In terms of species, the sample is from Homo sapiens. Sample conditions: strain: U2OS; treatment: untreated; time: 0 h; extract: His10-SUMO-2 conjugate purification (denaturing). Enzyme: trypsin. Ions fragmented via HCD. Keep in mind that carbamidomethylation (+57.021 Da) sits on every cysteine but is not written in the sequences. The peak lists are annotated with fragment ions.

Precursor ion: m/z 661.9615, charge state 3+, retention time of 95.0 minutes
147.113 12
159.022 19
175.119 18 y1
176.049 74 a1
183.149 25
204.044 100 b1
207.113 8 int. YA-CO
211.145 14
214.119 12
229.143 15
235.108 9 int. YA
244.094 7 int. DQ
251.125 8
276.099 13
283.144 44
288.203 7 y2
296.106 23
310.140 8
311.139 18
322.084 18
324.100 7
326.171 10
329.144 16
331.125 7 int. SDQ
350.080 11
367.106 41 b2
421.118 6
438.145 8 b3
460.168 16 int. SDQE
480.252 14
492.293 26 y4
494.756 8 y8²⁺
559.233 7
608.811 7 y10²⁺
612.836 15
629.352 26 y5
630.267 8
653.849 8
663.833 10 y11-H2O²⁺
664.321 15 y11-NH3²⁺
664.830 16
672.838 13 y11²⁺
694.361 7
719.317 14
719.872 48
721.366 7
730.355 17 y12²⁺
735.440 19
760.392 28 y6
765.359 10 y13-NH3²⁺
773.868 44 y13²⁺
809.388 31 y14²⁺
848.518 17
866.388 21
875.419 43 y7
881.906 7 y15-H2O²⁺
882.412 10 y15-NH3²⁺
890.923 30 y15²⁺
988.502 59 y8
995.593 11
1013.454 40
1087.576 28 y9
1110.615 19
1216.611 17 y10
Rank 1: (carb)-CYASDQEVLDMHGFLR
Match probability: 99%
Competing matches: -
Mods: carbamylation on the N-terminus; Elemental formula: C84H126N24O28S2; Share of listed intensity explained: 57%; Cleavages seen: 14 of 15; Taxon: Homo sapiens; Stretches of unproven order: G13-F14